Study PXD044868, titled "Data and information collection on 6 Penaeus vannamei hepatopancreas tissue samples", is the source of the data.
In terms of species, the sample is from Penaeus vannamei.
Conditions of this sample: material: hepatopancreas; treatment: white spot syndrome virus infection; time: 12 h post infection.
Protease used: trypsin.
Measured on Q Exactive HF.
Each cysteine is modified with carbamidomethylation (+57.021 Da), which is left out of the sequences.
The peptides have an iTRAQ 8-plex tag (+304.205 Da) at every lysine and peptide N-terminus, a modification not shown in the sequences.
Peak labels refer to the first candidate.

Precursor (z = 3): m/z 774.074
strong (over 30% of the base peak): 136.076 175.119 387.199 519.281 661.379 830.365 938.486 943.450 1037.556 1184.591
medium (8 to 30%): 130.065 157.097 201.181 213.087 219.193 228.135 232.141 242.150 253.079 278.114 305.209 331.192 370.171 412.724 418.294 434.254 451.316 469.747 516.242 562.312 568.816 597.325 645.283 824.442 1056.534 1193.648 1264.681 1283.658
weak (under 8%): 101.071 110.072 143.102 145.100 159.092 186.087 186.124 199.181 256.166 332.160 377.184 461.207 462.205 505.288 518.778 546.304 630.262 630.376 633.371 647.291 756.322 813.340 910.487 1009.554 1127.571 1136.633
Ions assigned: y1 175.119; y3 387.199; y4 516.242; y5 645.283; y7 830.365; y8 943.450; y9 1056.534; y10 1127.571; y11 1184.591; y12 1283.658; b1 434.254; b2 562.312; b3 661.379; b4 824.442; b5 938.486; b6 1037.556; b7 1136.633; b8 1193.648; b9 1264.681; y3-NH3 370.171; y6-NH3 756.322; y7-NH3 813.340; VG internal 157.097; GQ internal 186.087; PD internal 213.087; QV internal 228.135; GAL internal 242.150; VVG internal 256.166; YN internal 278.114; VYN internal 377.184; imm. Q 101.071; imm. Y 136.076
Best match: EQVYNVVGALIGQEEPDR (prob. 99%)
Mods: only the fixed ones
Chemical formula: C94[13C]7H162N27[15N]O34
Theoretical neutral mass: 2319.2013 Da
Cleavages seen: 15 of 17
From protein: Uncharacterized protein (C7M84_002310, A0A3R7SWR6)